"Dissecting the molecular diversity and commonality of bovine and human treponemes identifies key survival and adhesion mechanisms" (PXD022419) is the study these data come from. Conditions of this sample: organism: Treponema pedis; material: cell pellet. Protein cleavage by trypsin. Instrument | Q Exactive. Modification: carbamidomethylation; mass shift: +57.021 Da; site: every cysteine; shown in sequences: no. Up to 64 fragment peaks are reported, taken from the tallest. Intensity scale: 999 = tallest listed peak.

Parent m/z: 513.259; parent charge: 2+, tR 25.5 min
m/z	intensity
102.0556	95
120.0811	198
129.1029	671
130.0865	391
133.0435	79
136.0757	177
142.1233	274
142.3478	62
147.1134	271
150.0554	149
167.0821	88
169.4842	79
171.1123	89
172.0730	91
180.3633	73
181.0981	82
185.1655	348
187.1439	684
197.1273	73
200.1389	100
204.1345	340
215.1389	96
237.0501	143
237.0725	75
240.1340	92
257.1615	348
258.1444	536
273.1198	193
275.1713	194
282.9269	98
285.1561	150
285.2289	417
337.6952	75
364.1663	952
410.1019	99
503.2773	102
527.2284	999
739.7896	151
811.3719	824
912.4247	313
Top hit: ITGNIYCGK
Probability: 0.99
Modifications: only the fixed ones | Intensity explained: 61% | Stretches of unproven order: G3-I5
Identified fragments: 147.11 = y1; 204.13 = y2; 364.17 = y3; 527.23 = y4; 811.37 = y7; 912.42 = y8; 215.14 = b2; 129.10 = y1-H2O; 130.09 = y1-NH3; 197.13 = b2-H2O; 187.14 = a2; 172.07 = internal GN; 273.12 = internal TGN; 285.16 = internal GNI; 133.04 = immonium C(cam); 136.08 = immonium Y